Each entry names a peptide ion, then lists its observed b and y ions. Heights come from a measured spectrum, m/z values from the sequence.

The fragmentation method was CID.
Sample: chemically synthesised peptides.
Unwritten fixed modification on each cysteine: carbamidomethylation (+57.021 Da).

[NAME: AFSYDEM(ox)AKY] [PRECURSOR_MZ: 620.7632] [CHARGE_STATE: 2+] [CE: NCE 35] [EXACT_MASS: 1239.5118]
m/z  intensity  assignment
182.081  60  y1
219.113  180  b2
306.145  90  b3
310.176  130  y2
381.213  50  y3
386.663  20  y6²⁺
468.194  20  y7²⁺
469.208  50  b4
511.710  260  y8²⁺
528.249  110  y4
530.226  510  b9²⁺
584.235  140  b5
585.245  120  y9²⁺
657.291  120  y5
713.278  90  b6
772.318  230  y6
860.313  70  b7
931.350  330  b8
935.382  260  y7
1022.414  1000  y8
1059.445  610  b9

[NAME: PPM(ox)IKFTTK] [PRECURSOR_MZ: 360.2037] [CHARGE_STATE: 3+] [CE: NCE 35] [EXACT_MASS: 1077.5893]
m/z  intensity  assignment
147.113  50  y1
175.108  10  y3²⁺
248.160  70  y2
292.167  10  b5²⁺
312.689  10  y5²⁺
342.148  60  b3
349.208  70  y3
365.701  30  b6²⁺
416.225  10  b7²⁺
442.749  20  y7²⁺
455.232  80  b4
466.749  60  b8²⁺
491.276  1000  y8²⁺
496.277  150  y4
583.327  30  b5
624.372  10  y5
737.456  20  y6

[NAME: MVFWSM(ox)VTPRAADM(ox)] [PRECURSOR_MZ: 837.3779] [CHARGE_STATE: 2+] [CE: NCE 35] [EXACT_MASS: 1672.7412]
m/z  intensity  assignment
281.080  50  y2
352.117  10  y3
378.185  50  b3
423.154  20  y4
555.750  10  y10²⁺
564.264  70  b4
579.255  40  y5
648.789  110  y11²⁺
651.296  30  b5
661.823  20  b11²⁺
676.308  1000  y6
722.323  330  y12²⁺
754.855  90  b13²⁺
771.858  30  y13²⁺
777.356  560  y7
798.331  90  b6
876.424  140  y8
897.400  260  b7
998.447  470  b8
1023.460  110  y9
1095.500  20  b9
1110.492  250  y10
1251.601  30  b10
1296.571  80  y11
1322.638  40  b11
1393.676  110  b12
1443.640  20  y12
1508.703  40  b13

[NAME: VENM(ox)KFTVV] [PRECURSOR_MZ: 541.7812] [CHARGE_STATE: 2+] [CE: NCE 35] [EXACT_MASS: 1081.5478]
m/z  intensity  assignment
217.155  105  y2
229.118  158  b2
427.726  105  y7²⁺
433.707  211  b7²⁺
465.271  211  y4
483.242  1000  b8²⁺
490.197  105  b4
492.247  158  y8²⁺
618.292  53  b5
765.360  105  b6
854.444  368  y7
866.408  368  b7
965.476  158  b8

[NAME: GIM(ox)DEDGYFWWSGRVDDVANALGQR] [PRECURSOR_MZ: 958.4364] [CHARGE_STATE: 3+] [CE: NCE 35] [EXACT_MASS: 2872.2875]
m/z  intensity  assignment
318.148  55  b3
329.685  36  y6²⁺
360.199  73  y3
365.204  55  y7²⁺
433.175  36  b4
473.283  91  y4
529.765  36  y10²⁺
544.320  164  y5
562.218  109  b5
579.299  55  y11²⁺
657.350  55  y12²⁺
658.363  218  y6
677.245  127  b6
685.860  200  y13²⁺
729.400  964  y7
734.266  91  b7
822.416  891  y15²⁺
828.469  309  y8
858.859  236  b14²⁺
897.329  291  b8
908.393  291  b15²⁺
915.456  909  y16²⁺
943.496  418  y9
988.990  982  y17²⁺
1023.420  200  b17²⁺
1044.398  127  b9
1058.522  182  y10
1070.522  291  y18²⁺
1072.955  164  b18²⁺
1099.032  309  y19²⁺
1108.473  127  b19²⁺
1156.546  1000  y20²⁺
1157.591  182  y11
1165.495  127  b20²⁺
1201.013  145  b21²⁺
1221.067  164  y21²⁺
1230.477  346  b10
1257.555  255  b22²⁺
1278.581  909  y22²⁺
1286.066  73  b23²⁺
1313.692  127  y12
1350.095  91  b24²⁺
1352.098  255  y23²⁺
1370.714  91  y13
1416.557  200  b11
1457.745  91  y14
1503.589  36  b12
1560.610  36  b13

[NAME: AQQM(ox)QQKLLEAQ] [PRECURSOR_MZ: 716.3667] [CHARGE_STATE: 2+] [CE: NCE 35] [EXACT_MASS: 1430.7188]
m/z  intensity  assignment
328.162  82  b3
347.156  31  y3
430.208  10  b7²⁺
475.197  133  b4
479.272  20  y8²⁺
543.292  20  b9²⁺
573.324  20  y5
603.255  428  b5
607.814  122  b10²⁺
616.819  51  y10²⁺
643.332  1000  b11²⁺
680.848  41  y11²⁺
701.419  20  y6
829.478  898  y7
957.536  92  y8
972.493  20  b8
1085.577  51  b9
1214.620  20  b10
1285.657  92  b11

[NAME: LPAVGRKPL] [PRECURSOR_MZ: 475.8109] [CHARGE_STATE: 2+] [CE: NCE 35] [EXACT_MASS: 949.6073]
m/z  intensity  assignment
211.144  40  b2
229.155  60  y2
282.181  40  b3
335.224  10  y6²⁺
370.742  120  y7²⁺
381.250  30  b4
410.264  40  b8²⁺
419.269  1000  y8²⁺
570.372  160  y5
669.441  100  y6
722.467  80  b7
740.478  160  y7
837.531  20  y8

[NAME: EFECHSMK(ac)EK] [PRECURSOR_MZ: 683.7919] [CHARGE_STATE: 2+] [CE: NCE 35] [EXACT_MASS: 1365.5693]
m/z  intensity  assignment
276.155  120  y2
277.118  40  b2
332.670  20  y5²⁺
401.200  100  y6²⁺
406.161  70  b3
446.261  240  y3
461.165  30  b7²⁺
481.215  400  y7²⁺
546.218  480  b8²⁺
566.192  100  b4
577.301  310  y4
610.739  90  b9²⁺
619.271  520  y9²⁺
664.333  1000  y5
703.250  150  b5
790.282  110  b6
801.392  620  y6
921.323  140  b7
961.423  570  y7
1090.466  240  y8
1091.428  280  b8
1220.471  390  b9
1237.534  30  y9

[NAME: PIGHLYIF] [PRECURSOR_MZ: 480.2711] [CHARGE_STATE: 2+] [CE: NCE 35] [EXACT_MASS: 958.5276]
m/z  intensity  assignment
166.086  360  y1
211.144  30  b2
268.166  10  b3
279.170  450  y2
341.190  460  b6²⁺
375.203  20  y6²⁺
397.732  1000  b7²⁺
405.224  70  b4
431.745  20  y7²⁺
442.234  50  y3
518.309  130  b5
555.318  30  y4
681.372  790  b6
692.377  10  y5
749.398  70  y6
794.456  620  b7
862.482  20  y7

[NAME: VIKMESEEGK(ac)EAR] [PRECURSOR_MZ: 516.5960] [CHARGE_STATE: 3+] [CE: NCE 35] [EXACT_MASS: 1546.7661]
m/z  intensity  assignment
175.119  40  y1
213.160  160  b2
246.156  140  y2
273.156  20  y4²⁺
301.173  120  b5²⁺
341.255  20  b3
344.689  10  b6²⁺
366.188  100  y6²⁺
375.199  310  y3
409.210  120  b7²⁺
430.709  40  y7²⁺
472.295  20  b4
473.731  390  b8²⁺
502.242  80  b9²⁺
538.746  10  y9²⁺
545.304  110  y4
587.295  150  b10²⁺
601.338  120  b5
602.326  500  y5
604.267  90  y10²⁺
651.816  80  b11²⁺
668.314  1000  y11²⁺
687.334  70  b12²⁺
688.370  60  b6
724.856  180  y12²⁺
731.368  200  y6
817.412  140  b7
946.455  60  b8
947.443  30  y8
1003.477  10  b9

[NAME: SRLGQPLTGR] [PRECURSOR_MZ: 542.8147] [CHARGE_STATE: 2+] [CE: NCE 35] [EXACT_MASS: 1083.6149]
m/z  intensity  assignment
175.119  292  y1
232.140  125  y2
244.140  375  b2
271.656  83  b5²⁺
320.182  104  b6²⁺
333.188  188  y3
336.195  21  y6²⁺
357.224  104  b3
376.724  21  b7²⁺
414.246  396  b4
421.248  83  y8²⁺
427.248  146  b8²⁺
446.272  83  y4
455.759  42  b9²⁺
499.299  250  y9²⁺
639.357  62  b6
671.383  229  y6
728.405  771  y7
752.441  438  b7
841.489  1000  y8
853.489  188  b8
910.510  458  b9

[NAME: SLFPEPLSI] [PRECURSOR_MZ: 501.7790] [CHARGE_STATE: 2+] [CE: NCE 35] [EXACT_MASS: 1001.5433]
m/z  intensity  assignment
201.123  70  b2
219.134  170  y2
332.218  50  y3
348.192  320  b3
429.271  1000  y4
445.245  460  b4
558.313  50  y5
574.287  810  b5
655.366  370  y6
671.340  30  b6
784.424  180  b7
802.435  90  y7
871.456  180  b8